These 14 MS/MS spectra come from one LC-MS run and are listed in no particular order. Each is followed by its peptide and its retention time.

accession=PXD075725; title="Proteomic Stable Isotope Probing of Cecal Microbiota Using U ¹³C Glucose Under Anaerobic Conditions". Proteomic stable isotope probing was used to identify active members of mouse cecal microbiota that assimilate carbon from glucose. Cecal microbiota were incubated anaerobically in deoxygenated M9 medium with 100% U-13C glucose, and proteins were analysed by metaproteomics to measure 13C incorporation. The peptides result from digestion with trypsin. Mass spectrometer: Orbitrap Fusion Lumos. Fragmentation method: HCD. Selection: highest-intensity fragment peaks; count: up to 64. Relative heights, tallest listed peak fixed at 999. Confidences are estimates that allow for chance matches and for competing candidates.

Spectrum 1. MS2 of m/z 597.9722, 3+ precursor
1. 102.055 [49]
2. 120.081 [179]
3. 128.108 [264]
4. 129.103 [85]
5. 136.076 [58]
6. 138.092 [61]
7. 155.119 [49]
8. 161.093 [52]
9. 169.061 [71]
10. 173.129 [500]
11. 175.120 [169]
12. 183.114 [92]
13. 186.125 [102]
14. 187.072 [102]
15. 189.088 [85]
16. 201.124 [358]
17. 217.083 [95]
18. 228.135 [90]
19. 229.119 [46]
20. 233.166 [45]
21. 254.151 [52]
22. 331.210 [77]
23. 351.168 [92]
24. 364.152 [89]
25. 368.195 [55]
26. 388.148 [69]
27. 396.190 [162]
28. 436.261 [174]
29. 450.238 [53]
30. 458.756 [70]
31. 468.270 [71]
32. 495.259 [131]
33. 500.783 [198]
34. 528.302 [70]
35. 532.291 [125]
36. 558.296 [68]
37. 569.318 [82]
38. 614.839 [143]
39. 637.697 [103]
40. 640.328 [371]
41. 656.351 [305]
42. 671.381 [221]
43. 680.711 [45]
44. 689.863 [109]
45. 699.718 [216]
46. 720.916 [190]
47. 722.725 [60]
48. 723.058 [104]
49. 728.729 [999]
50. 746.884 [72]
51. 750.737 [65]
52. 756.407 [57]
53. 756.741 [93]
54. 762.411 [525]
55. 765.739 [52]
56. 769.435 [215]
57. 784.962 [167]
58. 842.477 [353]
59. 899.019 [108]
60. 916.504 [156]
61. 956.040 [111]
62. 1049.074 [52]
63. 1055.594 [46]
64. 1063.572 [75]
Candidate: EGLNVSEFFLSTHGVR (almost certain)
What each peak is:
175.12,y(1)
331.21,y(3)
468.27,y(4)
569.32,y(5)
656.35,y(6)
769.44,y(7)
916.50,y(8)
458.76,y(8)++
1063.57,y(9)
532.29,y(9)++
640.33,y(11)++
689.86,y(12)++
746.88,y(13)++
187.07,b(2)
450.24,y(8)-NH3++
169.06,b(2)-H2O
396.19,b(4)-H2O
495.26,b(5)-H2O
102.06,a(1)
364.15,internal SEF
120.08,Imm-F
RT: 66.0 min

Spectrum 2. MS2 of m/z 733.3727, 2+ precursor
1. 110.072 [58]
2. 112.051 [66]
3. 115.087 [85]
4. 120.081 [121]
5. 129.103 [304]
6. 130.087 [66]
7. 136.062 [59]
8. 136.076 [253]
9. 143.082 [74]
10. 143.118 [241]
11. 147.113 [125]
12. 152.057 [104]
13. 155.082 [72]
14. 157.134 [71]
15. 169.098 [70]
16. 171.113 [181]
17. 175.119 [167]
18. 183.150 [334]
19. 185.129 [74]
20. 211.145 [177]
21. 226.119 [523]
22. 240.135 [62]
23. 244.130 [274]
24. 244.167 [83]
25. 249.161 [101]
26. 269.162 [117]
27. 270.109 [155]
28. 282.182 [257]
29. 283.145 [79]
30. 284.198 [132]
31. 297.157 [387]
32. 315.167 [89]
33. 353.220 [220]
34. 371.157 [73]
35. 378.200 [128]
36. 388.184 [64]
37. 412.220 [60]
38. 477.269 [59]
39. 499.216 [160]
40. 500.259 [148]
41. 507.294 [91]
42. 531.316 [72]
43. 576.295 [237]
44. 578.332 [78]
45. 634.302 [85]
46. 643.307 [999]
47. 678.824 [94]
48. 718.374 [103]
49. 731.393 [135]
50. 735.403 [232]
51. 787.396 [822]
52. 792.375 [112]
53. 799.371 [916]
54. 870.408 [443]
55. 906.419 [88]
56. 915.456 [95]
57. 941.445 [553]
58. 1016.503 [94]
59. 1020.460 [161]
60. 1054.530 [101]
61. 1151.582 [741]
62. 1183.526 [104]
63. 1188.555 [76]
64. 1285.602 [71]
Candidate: AATAPIAAPSDNGGPR (almost certain)
What each peak is:
175.12,y(1)
500.26,y(5)
799.37,y(8)
870.41,y(9)
941.45,y(10)
1054.53,y(11)
1151.58,y(12)
576.30,y(12)++
143.08,b(2)
244.13,b(3)
315.17,b(4)
412.22,b(5)
226.12,b(3)-H2O
297.16,b(4)-H2O
507.29,b(6)-H2O
578.33,b(7)-H2O
115.09,a(2)
155.08,internal GP
157.13,internal IA-CO
169.10,internal AP
183.15,internal PI-CO
185.13,internal IA
211.15,internal PI
240.14,internal AAP
282.18,internal API
353.22,internal APIA
371.16,internal APSD
RT: 16.9 min

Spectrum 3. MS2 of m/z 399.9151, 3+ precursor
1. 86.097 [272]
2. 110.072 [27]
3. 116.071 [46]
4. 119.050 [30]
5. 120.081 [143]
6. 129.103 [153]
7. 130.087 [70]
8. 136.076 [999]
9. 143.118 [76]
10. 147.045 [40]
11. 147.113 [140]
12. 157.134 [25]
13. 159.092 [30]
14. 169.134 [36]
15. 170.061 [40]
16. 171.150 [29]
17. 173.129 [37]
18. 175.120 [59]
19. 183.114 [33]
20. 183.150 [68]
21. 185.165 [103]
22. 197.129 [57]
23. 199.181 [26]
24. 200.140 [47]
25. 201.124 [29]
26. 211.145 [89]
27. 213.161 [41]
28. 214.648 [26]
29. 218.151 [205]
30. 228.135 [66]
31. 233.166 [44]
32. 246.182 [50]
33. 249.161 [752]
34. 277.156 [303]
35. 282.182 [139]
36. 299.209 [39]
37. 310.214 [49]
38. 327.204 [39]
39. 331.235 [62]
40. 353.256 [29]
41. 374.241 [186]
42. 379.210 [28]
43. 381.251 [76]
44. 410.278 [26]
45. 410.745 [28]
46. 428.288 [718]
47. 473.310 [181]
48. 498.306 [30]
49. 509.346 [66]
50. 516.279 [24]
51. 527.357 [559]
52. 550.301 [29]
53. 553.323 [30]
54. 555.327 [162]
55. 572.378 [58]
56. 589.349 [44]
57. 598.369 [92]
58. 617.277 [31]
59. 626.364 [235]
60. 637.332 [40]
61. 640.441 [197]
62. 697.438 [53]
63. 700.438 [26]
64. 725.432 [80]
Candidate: RLEVGAVVGAVK (almost certain)
What each peak is:
147.11,y(1)
246.18,y(2)
374.24,y(4)
473.31,y(5)
572.38,y(6)
700.44,y(8)
498.31,b(4)
555.33,b(5)
626.36,b(6)
725.43,b(7)
129.10,y(1)-H2O
130.09,y(1)-NH3
299.21,y(3)-H2O
598.37,a(6)
697.44,a(7)
86.10,Imm-L/I
RT: 28.6 min

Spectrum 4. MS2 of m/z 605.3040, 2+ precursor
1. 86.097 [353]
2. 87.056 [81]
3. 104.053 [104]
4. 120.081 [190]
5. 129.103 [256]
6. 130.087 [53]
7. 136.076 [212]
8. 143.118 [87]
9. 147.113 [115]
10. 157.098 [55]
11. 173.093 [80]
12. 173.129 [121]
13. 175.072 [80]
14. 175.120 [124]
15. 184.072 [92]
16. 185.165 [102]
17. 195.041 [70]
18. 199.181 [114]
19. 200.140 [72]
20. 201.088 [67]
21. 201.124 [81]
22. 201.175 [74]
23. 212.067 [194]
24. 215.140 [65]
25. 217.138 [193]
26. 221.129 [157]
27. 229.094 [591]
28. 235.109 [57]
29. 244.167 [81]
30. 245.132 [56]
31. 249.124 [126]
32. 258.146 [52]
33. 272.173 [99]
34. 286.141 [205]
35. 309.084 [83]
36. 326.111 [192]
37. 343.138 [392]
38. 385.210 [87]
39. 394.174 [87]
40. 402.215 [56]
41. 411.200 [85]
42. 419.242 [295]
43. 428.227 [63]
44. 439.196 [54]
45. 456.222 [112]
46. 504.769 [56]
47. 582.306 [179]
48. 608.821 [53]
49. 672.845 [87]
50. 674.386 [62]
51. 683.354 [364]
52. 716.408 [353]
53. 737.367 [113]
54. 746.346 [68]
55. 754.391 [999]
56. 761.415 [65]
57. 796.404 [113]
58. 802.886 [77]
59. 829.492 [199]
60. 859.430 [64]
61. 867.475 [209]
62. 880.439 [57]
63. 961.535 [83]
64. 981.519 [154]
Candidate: NNNIATYPFR (almost certain)
What each peak is:
175.12,y(1)
419.24,y(3)
582.31,y(4)
683.35,y(5)
754.39,y(6)
867.48,y(7)
981.52,y(8)
229.09,b(2)
343.14,b(3)
456.22,b(4)
402.22,y(3)-NH3
737.37,y(6)-NH3
212.07,b(2)-NH3
326.11,b(3)-NH3
439.20,b(4)-NH3
87.06,a(1)
428.23,a(4)
173.09,internal AT
86.10,Imm-L/I
120.08,Imm-F
136.08,Imm-Y
RT: 31.8 min

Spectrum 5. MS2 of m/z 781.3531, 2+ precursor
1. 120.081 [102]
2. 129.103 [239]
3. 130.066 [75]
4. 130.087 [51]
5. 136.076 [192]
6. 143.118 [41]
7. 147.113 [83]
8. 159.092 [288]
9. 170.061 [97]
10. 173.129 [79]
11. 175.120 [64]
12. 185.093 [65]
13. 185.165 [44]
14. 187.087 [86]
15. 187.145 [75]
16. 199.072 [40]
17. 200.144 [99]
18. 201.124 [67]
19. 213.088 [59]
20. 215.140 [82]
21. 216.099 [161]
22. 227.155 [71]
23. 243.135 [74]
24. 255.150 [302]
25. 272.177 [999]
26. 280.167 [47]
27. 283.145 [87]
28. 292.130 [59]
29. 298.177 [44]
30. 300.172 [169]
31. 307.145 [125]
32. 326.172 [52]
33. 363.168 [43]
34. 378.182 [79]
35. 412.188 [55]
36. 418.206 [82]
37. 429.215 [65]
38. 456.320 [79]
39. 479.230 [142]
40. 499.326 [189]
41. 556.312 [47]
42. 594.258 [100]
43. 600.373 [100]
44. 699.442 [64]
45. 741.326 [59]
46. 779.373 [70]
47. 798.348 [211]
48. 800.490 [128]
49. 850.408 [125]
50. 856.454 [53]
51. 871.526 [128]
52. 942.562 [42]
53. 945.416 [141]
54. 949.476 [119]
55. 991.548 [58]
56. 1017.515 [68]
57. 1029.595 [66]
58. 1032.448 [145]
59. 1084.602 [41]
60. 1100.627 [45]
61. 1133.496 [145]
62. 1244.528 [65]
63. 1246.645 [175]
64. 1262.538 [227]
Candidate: WIETSFGFDTAC(cam)K (almost certain)
What each peak is:
147.11,y(1)
307.15,y(2)
378.18,y(3)
479.23,y(4)
594.26,y(5)
741.33,y(6)
798.35,y(7)
945.42,y(8)
1032.45,y(9)
1133.50,y(10)
1262.54,y(11)
300.17,b(2)
429.22,b(3)
129.10,y(1)-H2O
130.09,y(1)-NH3
1244.53,y(11)-H2O
272.18,a(2)
215.14,internal IE-CO
243.14,internal IE
292.13,internal SFG
120.08,Imm-F
159.09,Imm-W
Probable co-eluting peptide: VKVGDGVIATSTLASAATVTPALAK [z=3] - y(5) 499.33, b(6) 556.31, y(6) 600.37, y(7) 699.44, y(8) 800.49, y(9) 871.53, y(10) 942.56, y(11) 1029.60, y(12) 1100.63
RT: 58.5 min

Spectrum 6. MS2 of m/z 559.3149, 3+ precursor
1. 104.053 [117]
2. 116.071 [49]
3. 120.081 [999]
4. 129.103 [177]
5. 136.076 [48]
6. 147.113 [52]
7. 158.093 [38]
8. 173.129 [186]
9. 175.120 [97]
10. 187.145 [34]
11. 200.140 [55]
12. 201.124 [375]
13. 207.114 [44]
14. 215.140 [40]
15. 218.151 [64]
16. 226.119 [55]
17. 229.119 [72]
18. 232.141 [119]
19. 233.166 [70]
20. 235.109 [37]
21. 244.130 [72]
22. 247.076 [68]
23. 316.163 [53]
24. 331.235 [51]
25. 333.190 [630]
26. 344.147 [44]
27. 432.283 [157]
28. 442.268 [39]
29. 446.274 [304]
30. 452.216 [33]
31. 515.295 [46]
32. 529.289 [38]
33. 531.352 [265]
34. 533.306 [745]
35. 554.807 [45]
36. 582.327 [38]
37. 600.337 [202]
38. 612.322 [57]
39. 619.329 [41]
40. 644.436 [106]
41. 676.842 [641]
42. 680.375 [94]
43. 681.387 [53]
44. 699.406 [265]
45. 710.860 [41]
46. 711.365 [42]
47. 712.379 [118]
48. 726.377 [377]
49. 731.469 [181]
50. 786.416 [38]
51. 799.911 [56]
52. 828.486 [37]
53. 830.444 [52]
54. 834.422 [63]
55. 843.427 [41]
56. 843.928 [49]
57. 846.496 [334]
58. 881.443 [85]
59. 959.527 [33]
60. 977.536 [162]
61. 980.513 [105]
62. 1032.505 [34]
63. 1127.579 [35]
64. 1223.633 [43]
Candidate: AKELSAVMDSLVTLAK (almost certain)
What each peak is:
147.11,y(1)
218.15,y(2)
331.24,y(3)
432.28,y(4)
531.35,y(5)
644.44,y(6)
731.47,y(7)
846.50,y(8)
977.54,y(9)
200.14,b(2)
442.27,b(4)
600.34,b(6)
699.41,b(7)
830.44,b(8)
1032.51,b(10)
129.10,y(1)-H2O
201.12,y(2)-NH3
828.49,y(8)-H2O
959.53,y(9)-H2O
582.33,b(6)-H2O
1127.58,b(11)-H2O
104.05,Imm-M
RT: 72.1 min

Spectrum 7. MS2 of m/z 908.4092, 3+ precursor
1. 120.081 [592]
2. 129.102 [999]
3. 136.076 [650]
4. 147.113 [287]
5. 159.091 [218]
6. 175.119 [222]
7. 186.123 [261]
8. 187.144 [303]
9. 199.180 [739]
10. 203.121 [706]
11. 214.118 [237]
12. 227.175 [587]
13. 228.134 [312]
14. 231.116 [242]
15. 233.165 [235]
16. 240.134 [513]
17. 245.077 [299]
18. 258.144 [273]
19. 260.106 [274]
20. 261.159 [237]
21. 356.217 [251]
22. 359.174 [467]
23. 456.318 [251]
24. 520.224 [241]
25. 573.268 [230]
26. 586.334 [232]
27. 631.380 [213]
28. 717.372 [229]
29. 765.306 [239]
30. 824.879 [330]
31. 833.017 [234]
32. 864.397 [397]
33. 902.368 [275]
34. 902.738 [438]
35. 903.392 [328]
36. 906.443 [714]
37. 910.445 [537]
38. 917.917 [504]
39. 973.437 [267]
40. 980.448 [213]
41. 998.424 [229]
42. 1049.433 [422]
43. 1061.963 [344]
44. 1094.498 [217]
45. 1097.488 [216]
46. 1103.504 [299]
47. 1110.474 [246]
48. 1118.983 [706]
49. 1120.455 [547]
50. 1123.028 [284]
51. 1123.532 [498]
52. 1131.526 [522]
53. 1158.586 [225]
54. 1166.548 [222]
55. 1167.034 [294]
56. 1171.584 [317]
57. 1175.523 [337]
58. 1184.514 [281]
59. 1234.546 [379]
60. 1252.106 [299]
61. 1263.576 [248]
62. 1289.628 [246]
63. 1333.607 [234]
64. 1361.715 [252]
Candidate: LLEKFEDDEDVQNVFHNMKEED (almost certain)
What each peak is:
520.22,y(4)
765.31,y(6)
902.37,y(7)
1049.43,y(8)
1120.46,y(18)++
1184.51,y(19)++
833.02,y(20)+++
227.18,b(2)
356.22,b(3)
631.38,b(5)
1234.55,b(10)
1333.61,b(11)
1166.55,b(19)++
245.08,y(2)-H2O
199.18,a(2)
902.74,parent-NH3+++
120.08,Imm-F
RT: 60.2 min

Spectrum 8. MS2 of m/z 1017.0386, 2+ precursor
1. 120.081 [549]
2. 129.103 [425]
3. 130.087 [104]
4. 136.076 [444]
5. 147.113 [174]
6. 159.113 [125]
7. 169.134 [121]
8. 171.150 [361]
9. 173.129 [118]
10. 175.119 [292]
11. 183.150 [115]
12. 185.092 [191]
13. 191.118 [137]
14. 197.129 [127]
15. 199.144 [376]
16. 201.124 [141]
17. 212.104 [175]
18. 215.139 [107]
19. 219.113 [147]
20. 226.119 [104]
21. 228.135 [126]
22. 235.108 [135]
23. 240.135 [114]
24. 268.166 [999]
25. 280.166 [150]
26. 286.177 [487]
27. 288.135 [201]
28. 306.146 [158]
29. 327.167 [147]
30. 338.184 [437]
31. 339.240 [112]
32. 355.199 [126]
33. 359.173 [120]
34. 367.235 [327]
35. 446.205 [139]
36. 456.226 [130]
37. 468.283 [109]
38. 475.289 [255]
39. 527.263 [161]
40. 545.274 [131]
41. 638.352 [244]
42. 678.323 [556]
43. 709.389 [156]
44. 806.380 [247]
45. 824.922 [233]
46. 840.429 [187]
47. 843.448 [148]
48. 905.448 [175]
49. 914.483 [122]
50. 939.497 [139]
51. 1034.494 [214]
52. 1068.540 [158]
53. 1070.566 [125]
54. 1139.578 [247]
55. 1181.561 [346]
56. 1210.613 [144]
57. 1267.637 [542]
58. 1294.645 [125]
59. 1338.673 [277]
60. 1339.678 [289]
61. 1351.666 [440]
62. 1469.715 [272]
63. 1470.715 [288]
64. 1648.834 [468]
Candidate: VVSVPSIGLFEVQPQDYR (almost certain)
What each peak is:
175.12,y(1)
338.18,y(2)
678.32,y(5)
806.38,y(6)
905.45,y(7)
1034.49,y(8)
1181.56,y(9)
1294.65,y(10)
1351.67,y(11)
1648.83,y(14)
824.92,y(14)++
199.14,b(2)
286.18,b(3)
268.17,b(3)-H2O
367.24,b(4)-H2O
171.15,a(2)
169.13,internal VP-CO
173.13,internal SI-CO
185.09,internal PS
197.13,internal VP
201.12,internal SI
226.12,internal QP
228.14,internal VQ
355.20,internal PSIG
468.28,internal PSIGL
120.08,Imm-F
136.08,Imm-Y
RT: 74.5 min

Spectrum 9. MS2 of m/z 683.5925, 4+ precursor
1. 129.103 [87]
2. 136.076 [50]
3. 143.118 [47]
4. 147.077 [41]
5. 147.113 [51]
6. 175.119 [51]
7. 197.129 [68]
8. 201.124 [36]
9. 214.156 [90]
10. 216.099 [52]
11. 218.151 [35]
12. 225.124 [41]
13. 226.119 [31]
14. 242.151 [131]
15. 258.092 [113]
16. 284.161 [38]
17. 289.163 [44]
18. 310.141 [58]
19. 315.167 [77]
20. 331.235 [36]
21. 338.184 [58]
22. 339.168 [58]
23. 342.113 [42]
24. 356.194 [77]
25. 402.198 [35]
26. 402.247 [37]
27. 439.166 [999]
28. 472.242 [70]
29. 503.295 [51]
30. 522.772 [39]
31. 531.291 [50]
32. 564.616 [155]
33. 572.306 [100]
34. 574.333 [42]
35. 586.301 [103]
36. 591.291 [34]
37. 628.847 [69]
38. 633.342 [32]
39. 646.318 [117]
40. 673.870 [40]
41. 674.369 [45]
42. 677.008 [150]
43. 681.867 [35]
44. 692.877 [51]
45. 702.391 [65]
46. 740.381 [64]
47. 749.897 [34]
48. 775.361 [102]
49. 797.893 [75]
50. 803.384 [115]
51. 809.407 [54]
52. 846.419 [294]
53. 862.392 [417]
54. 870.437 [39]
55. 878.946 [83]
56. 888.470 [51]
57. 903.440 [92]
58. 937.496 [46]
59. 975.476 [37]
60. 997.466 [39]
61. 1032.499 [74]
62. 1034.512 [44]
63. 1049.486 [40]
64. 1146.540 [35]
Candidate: DKASGKEQSIVIQNSNGLSEDEINR (almost certain)
What each peak is:
175.12,y(1)
289.16,y(2)
402.25,y(3)
531.29,y(4)
646.32,y(5)
775.36,y(6)
862.39,y(7)
975.48,y(8)
1032.50,y(9)
1146.54,y(10)
315.17,b(3)
402.20,b(4)
522.77,b(10)++
572.31,b(11)++
628.85,b(12)++
692.88,b(13)++
749.90,b(14)++
878.95,b(17)++
586.30,b(17)+++
226.12,b(2)-H2O
870.44,b(17)-NH3++
1034.51,b(20)-H2O++
216.10,internal ASG
356.19,internal IQN
RT: 30.7 min

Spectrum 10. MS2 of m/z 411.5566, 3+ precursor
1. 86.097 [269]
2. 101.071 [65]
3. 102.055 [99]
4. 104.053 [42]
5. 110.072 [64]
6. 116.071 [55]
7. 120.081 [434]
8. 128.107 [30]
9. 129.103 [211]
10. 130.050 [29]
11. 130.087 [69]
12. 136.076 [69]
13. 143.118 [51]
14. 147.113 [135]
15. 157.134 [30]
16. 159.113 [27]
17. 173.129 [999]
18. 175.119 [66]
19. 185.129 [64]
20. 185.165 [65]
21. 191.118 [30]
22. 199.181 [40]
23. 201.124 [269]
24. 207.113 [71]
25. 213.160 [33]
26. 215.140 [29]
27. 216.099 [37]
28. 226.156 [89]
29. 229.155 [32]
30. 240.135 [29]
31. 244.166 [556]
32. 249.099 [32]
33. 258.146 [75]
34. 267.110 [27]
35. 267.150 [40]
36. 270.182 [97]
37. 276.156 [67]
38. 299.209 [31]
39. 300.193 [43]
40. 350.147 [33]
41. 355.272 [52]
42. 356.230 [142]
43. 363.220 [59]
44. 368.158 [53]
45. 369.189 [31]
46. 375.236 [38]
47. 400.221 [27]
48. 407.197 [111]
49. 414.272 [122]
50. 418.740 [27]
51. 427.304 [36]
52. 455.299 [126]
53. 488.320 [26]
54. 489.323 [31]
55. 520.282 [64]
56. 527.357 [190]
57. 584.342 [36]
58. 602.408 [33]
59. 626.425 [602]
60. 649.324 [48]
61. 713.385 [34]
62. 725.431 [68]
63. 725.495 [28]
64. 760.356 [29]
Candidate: KGIGVEELMEK (almost certain)
What each peak is:
147.11,y(1)
276.16,y(2)
407.20,y(3)
520.28,y(4)
649.32,y(5)
299.21,b(3)
356.23,b(4)
455.30,b(5)
584.34,b(6)
713.39,b(7)
129.10,y(1)-H2O
130.09,y(1)-NH3
258.15,y(2)-H2O
760.36,y(6)-H2O
427.30,a(5)
86.10,Imm-L/I
102.06,Imm-E
104.05,Imm-M
RT: 31.9 min

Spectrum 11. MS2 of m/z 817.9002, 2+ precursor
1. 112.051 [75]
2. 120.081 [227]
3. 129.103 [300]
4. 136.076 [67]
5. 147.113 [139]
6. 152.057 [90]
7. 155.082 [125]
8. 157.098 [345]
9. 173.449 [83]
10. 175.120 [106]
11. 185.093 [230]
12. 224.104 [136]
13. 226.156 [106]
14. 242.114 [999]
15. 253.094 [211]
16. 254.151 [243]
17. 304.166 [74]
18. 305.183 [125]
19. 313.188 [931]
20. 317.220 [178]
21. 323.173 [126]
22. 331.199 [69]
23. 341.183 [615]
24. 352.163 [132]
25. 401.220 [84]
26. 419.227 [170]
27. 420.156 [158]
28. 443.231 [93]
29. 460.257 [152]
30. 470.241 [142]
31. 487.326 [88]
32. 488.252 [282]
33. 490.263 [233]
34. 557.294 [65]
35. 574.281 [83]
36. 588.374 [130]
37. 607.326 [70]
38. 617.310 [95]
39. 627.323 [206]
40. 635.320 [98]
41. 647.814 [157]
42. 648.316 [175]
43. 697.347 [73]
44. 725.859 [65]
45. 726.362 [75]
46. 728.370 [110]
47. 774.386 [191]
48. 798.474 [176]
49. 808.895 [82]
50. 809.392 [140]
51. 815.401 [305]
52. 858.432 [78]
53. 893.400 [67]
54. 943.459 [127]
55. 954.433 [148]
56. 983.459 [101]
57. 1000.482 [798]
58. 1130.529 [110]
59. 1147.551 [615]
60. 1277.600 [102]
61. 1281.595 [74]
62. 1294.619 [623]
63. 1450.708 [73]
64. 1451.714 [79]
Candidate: SPGVFFGQSTHANGTK (almost certain)
What each peak is:
147.11,y(1)
305.18,y(3)
419.23,y(4)
490.26,y(5)
627.32,y(6)
728.37,y(7)
815.40,y(8)
943.46,y(9)
1000.48,y(10)
1147.55,y(11)
574.28,y(11)++
1294.62,y(12)
647.81,y(12)++
697.35,y(13)++
1450.71,y(14)
725.86,y(14)++
774.39,y(15)++
185.09,b(2)
242.11,b(3)
341.18,b(4)
488.25,b(5)
635.32,b(6)
129.10,y(1)-H2O
401.22,y(4)-H2O
983.46,y(10)-NH3
1130.53,y(11)-NH3
1277.60,y(12)-NH3
224.10,b(3)-H2O
323.17,b(4)-H2O
470.24,b(5)-H2O
617.31,b(6)-H2O
157.10,a(2)
313.19,a(4)
460.26,a(5)
607.33,a(6)
808.90,parent-H2O++
809.39,parent-NH3++
155.08,internal PG
254.15,internal PGV
304.17,internal GVF
120.08,Imm-F
648.32,y(12)++ isotope
726.36,y(14)++ isotope
1451.71,y(14) isotope
RT: 19.2 min

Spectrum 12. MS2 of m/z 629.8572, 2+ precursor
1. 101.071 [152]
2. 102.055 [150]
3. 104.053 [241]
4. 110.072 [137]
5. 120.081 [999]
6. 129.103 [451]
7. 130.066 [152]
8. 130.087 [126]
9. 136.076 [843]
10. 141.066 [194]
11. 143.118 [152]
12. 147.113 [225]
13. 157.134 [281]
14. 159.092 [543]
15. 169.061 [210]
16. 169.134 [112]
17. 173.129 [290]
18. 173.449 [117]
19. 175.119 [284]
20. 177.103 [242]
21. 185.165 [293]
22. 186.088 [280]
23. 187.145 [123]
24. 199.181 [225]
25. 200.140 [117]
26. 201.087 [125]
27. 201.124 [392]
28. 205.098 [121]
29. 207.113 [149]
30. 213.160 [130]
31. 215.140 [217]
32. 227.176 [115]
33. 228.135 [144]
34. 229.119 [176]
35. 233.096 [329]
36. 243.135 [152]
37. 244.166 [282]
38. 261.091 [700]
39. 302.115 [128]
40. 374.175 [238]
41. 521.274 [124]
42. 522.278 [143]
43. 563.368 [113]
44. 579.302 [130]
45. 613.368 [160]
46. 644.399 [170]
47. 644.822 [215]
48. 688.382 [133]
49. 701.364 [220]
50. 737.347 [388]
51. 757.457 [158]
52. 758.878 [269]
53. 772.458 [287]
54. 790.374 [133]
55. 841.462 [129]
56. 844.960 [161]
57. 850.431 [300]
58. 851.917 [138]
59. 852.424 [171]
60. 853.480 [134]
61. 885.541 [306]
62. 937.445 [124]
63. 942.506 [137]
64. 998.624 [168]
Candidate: MEILQIDGLVK (almost certain)
What each peak is:
147.11,y(1)
644.40,y(6)
772.46,y(7)
885.54,y(8)
998.62,y(9)
261.09,b(2)
374.18,b(3)
129.10,y(1)-H2O
130.09,y(1)-NH3
233.10,a(2)
101.07,Imm-Q
102.06,Imm-E
104.05,Imm-M
RT: 66.7 min

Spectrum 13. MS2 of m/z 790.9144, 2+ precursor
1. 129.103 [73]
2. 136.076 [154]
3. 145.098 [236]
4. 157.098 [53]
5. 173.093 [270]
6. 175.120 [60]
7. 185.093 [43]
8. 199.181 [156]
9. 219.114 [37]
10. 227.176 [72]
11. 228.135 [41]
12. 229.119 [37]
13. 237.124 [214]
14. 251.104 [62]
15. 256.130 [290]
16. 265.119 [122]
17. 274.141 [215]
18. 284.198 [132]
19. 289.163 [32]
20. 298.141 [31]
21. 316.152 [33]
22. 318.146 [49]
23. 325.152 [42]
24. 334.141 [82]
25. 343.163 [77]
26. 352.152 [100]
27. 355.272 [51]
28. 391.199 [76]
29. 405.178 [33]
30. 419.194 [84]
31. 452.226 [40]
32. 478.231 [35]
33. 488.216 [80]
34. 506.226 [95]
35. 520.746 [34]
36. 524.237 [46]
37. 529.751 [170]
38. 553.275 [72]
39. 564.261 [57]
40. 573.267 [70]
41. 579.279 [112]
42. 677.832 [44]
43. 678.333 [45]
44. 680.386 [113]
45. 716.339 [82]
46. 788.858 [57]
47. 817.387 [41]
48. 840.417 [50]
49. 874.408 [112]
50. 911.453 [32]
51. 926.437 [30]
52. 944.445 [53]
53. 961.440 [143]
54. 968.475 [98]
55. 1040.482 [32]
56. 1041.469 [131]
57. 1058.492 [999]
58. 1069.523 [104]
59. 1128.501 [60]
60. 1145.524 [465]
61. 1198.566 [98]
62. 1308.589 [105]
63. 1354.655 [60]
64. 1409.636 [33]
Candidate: IIGVETGAC(cam)PHTAVR (almost certain)
What each peak is:
175.12,y(1)
680.39,y(6)
840.42,y(7)
911.45,y(8)
968.48,y(9)
1069.52,y(10)
1198.57,y(11)
1354.66,y(13)
677.83,y(13)++
227.18,b(2)
284.20,b(3)
199.18,a(2)
678.33,y(13)++ isotope
RT: 19.8 min

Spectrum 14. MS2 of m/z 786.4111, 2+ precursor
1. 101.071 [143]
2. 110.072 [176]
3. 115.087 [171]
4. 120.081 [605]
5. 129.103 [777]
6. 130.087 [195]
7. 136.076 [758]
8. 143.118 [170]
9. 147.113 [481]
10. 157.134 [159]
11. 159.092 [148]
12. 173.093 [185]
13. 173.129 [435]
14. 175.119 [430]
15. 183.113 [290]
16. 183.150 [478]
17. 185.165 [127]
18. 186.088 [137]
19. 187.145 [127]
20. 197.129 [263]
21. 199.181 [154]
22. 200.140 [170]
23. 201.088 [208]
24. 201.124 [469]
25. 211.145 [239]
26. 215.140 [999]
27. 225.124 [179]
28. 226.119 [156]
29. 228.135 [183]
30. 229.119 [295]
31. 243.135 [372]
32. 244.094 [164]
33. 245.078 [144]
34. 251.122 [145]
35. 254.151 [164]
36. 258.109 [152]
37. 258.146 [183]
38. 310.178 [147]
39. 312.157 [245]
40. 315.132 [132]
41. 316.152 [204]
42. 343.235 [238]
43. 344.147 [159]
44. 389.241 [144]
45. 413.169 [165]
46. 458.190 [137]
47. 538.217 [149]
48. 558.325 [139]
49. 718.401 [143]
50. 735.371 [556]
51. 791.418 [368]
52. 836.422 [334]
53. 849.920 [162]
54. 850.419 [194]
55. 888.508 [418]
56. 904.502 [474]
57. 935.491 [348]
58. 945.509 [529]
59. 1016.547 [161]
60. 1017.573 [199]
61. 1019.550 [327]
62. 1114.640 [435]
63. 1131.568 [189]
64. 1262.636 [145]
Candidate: LDDNPILDTSVLEK (almost certain)
What each peak is:
147.11,y(1)
389.24,y(3)
791.42,y(7)
904.50,y(8)
1114.64,y(10)
229.12,b(2)
344.15,b(3)
458.19,b(4)
129.10,y(1)-H2O
130.09,y(1)-NH3
258.15,y(2)-H2O
538.22,b(5)-NH3
201.12,a(2)
316.15,a(3)
RT: 58.7 min